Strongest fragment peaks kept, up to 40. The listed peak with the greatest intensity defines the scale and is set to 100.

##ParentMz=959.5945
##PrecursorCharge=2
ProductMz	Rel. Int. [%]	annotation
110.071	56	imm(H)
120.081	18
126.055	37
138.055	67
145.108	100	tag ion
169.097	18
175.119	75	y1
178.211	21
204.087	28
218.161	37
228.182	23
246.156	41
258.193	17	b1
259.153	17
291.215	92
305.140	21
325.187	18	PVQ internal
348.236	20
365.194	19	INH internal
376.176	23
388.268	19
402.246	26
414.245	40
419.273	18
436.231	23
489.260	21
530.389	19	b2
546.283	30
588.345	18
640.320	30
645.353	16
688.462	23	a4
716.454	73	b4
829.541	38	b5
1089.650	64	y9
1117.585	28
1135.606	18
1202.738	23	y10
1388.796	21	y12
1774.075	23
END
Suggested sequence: [+144.1021]-LK[+144.1021]GELPVQINHILR (90%)
Mods: an iTRAQ 4-plex tag on the N-terminus and an iTRAQ 4-plex tag on K2
Monoisotopic mass: 1917.1767 Da
Bonds covered: 5 of 13
Taxon: Mus musculus
Neutral mass: 1917.174 Da
Residues whose order the peaks leave open: G3-E4, P6-L13

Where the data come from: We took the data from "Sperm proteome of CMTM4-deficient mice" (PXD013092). The sample originates from Mus musculus. Sample details: material: sperm; itraq mix: Cmtm4 knockout and wild type. Digest: trypsin. The instrument in this experiment was Q Exactive.